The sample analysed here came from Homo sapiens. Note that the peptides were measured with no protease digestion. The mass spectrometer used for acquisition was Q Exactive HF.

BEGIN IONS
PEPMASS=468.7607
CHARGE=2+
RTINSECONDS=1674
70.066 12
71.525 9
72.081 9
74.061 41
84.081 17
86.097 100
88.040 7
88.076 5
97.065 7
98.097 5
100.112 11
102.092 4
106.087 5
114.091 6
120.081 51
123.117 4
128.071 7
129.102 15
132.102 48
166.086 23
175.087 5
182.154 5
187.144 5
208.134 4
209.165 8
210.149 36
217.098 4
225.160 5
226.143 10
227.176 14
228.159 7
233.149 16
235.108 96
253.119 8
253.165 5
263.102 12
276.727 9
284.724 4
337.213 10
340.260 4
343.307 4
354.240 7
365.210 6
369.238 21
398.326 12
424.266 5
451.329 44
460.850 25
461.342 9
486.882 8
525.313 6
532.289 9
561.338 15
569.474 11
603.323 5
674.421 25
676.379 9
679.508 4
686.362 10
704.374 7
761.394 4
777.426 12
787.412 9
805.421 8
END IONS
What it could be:
1. DFLRATTL (prob. 99%)
Mods: none | Formula: C42H69N11O13 | Monoisotopic mass: 935.5076 Da | Matched intensity: 52% | Cleavages seen: 6 of 7 | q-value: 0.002 | Order not fixed by the main ion series: D1-F2
Peak labels: 74.061: immonium T | 86.097: immonium L/I | 88.040: a1 | 114.091: y1-H2O | 120.081: immonium F | 132.102: y1 | 233.149: y2 | 235.108: a2 | 263.102: b2 | 532.289: b4 | 561.338: y5 | 603.323: b5 | 674.421: y6 | 676.379: a6 | 686.362: b6-H2O | 704.374: b6 | 777.426: a7 | 787.412: b7-H2O | 805.421: b7